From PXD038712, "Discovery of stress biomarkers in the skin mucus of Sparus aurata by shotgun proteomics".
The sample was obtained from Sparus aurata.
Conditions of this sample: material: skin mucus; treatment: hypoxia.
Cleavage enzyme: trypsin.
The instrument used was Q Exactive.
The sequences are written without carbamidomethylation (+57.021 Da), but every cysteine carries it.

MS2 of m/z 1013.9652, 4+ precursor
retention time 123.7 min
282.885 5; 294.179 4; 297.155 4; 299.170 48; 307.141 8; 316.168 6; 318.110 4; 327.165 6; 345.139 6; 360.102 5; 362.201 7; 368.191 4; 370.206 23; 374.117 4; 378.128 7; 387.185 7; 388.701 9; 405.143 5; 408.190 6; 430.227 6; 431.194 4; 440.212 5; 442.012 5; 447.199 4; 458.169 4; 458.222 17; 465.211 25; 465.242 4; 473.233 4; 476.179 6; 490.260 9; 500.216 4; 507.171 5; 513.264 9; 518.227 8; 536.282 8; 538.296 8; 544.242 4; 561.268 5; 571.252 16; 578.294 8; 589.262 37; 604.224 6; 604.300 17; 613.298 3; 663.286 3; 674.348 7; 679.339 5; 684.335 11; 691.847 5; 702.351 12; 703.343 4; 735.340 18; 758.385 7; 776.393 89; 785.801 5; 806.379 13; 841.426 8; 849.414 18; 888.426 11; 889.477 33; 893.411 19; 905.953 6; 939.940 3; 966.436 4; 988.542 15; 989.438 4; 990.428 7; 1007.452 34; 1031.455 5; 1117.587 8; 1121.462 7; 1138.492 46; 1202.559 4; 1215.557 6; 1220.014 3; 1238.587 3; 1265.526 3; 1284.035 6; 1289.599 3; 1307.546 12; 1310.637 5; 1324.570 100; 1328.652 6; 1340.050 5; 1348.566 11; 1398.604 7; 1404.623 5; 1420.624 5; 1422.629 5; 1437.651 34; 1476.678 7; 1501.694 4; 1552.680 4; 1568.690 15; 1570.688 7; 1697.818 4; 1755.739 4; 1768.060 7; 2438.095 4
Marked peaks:
| m/z | ion |
|---|---|
| 776.393 | y7 |
| 299.170 | b3 |
| 889.477 | y8 |
| 465.211 | y4 |
| 370.206 | b4 |
| 988.542 | y9 |
| 388.701 | y7^2 |
| 307.141 | y2 |
| 1117.587 | y10 |
| 578.294 | y5 |
| 538.296 | b6 |
| 536.282 | int(PAPAQA) |
| 758.385 | y7-H2O |
| 1121.462 | y19-NH3^2 |
| 1476.678 | y13 |
| 378.128 | int(FDD) |
| 408.190 | y3 |
| 604.224 | int(PEFDD) |
| 1215.557 | b24^2 |
| 360.102 | int(DDE) |
| 561.268 | y5-NH3 |
| 507.171 | int(EFDD) |
| 679.339 | y6 |
| 297.155 | int(PAQ) |
| 465.242 | int(PAPAQ) |
| 374.117 | int(DEE) |
| 447.199 | y4-H2O |
| 368.191 | int(APAQ) |
| 1220.014 | y21-H2O^2 |
Proposed peptide: ANIAPAPAQAPAHPTSTTPEFDDEFDDEEVLPTIGTCK 0.90
Calculated mass: 4051.8633 Da; Intensity explained: 34%; Cleavages seen: 14 of 37; From protein: Formin binding protein 1 (FNBP1, A0A671X658); Residues: 539-576; Protein's organism: Sparus aurata
Apparently also in the isolation window: LASDAMIWMNSAMNQQSK/2 at m/z 1013.46, with y3 362.201, b4 387.185, b5 458.222, y4 490.260, b6 589.262, y5 604.300, y6 735.340, y7 806.379, b8 888.426, y8 893.411, y9 1007.452, y10 1138.492, y11 1324.570, y12 1437.651, y13 1568.690